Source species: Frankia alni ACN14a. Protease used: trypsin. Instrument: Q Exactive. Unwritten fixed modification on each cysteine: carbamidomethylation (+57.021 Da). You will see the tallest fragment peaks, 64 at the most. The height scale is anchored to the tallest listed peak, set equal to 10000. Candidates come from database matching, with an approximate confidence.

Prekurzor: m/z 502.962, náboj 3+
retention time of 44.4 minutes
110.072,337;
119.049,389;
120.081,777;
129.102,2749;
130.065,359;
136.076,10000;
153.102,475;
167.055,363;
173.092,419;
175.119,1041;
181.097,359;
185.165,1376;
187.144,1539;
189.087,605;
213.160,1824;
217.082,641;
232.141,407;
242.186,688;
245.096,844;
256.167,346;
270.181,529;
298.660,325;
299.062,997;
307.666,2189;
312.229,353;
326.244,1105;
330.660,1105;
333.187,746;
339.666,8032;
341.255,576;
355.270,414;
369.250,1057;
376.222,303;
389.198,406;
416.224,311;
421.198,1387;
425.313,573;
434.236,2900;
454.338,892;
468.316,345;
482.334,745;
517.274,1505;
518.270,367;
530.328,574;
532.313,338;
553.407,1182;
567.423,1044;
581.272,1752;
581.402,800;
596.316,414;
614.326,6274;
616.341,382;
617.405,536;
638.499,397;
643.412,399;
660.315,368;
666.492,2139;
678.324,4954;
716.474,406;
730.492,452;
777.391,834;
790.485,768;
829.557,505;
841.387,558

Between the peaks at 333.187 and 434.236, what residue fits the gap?
That is a gap of 101.049, so it matches threonine (T) (residue mass 101.048).

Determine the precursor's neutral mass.
1505.864 Da = 3 × (m/z − 1.00728).

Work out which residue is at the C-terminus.
Arginine, symbol R.

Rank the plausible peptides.
IKLVLVYPM[Oxidation]TTGR - 0.99

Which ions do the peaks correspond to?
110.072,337 [unassigned];
119.049,389 [unassigned];
120.081,777 [unassigned];
129.102,2749 [unassigned];
130.065,359 [unassigned];
136.076,10000 [imm. Y];
153.102,475 [unassigned];
167.055,363 [unassigned];
173.092,419 [unassigned];
175.119,1041 [y1];
181.097,359 [unassigned];
185.165,1376 [int(LV-CO)];
187.144,1539 [unassigned];
189.087,605 [unassigned];
213.160,1824 [int(LV)];
217.082,641 [unassigned];
232.141,407 [y2];
242.186,688 [b2];
245.096,844 [int(PM[Oxidation])];
256.167,346 [unassigned];
270.181,529 [unassigned];
298.660,325 [unassigned];
299.062,997 [unassigned];
307.666,2189 [y6-CH4SO++];
312.229,353 [int(VLV)];
326.244,1105 [int(LVL)];
330.660,1105 [y6-H2O++];
333.187,746 [y3];
339.666,8032 [y6++];
341.255,576 [int(KLV)];
355.270,414 [b3];
369.250,1057 [unassigned];
376.222,303 [int(LVY)];
389.198,406 [y7-CH4SO++];
416.224,311 [y4-H2O];
421.198,1387 [y7++];
425.313,573 [int(LVLV)];
434.236,2900 [y4];
454.338,892 [b4];
468.316,345 [unassigned];
482.334,745 [unassigned];
517.274,1505 [y5-CH4SO];
518.270,367 [y9-H2O++];
530.328,574 [unassigned];
532.313,338 [unassigned];
553.407,1182 [unassigned];
567.423,1044 [b5];
581.272,1752 [y5];
581.402,800 [unassigned];
596.316,414 [unassigned];
614.326,6274 [y6-CH4SO];
616.341,382 [unassigned];
617.405,536 [unassigned];
638.499,397 [a6];
643.412,399 [unassigned];
660.315,368 [y6-H2O];
666.492,2139 [b6];
678.324,4954 [y6];
716.474,406 [unassigned];
730.492,452 [unassigned];
777.391,834 [y7-CH4SO];
790.485,768 [unassigned];
829.557,505 [b7];
841.387,558 [y7]

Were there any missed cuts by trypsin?
1 missed, following K2.